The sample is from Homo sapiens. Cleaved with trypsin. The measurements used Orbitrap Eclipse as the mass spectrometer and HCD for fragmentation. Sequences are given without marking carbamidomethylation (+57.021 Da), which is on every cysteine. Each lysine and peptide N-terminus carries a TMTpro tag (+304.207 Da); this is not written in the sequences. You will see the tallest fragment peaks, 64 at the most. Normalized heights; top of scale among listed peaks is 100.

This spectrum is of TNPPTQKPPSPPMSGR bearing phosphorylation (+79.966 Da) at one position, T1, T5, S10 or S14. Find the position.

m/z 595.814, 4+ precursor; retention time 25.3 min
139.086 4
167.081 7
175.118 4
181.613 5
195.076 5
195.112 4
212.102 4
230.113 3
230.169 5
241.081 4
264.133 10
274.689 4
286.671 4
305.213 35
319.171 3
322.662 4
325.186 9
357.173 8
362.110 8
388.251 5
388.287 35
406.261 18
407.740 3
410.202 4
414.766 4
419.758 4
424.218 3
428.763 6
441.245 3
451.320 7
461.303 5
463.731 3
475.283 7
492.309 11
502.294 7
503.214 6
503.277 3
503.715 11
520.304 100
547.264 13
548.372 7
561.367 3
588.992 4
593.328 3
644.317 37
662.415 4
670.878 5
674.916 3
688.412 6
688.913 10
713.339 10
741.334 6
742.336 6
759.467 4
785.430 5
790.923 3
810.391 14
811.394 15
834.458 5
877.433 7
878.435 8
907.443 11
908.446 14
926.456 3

The residue carrying it is S10: TNPPTQKPPS[Phospho]PPMSGR. The ion evidence from y6++ at 322.662, y5+ at 547.264 and y6+ at 644.317 matches a modified S10 and not a modification on S14. ion(s): y9++ at 503.214 and b7++ at 688.412 | fits: S10 | does not fit: T5. The observation of b1+ at 406.261, b2+ at 520.304 and b7++ at 688.412 is consistent with S10 and inconsistent with T1.

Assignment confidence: near certain, 99%
Assignments:
175.118: y1+
195.112: internal PP
212.102: internal NP
230.113: internal TQ
305.213: whole tag
319.171: y3+
322.662: y6++
357.173: y7-H3PO4++
362.110: internal PPS[Phospho]
406.261: b1+
410.202: internal NPPT
424.218: internal PPTQ
492.309: a2+
502.294: b2-H2O+
503.214: y9++
503.277: b2-NH3+
520.304: b2+
547.264: y5+
561.367: internal QK
644.317: y6+
662.415: internal TQK
688.412: b7++
688.913: b7++ M+1
713.339: y7-H3PO4+
759.467: internal PTQK
810.391: y8-H3PO4+
907.443: y9-H3PO4+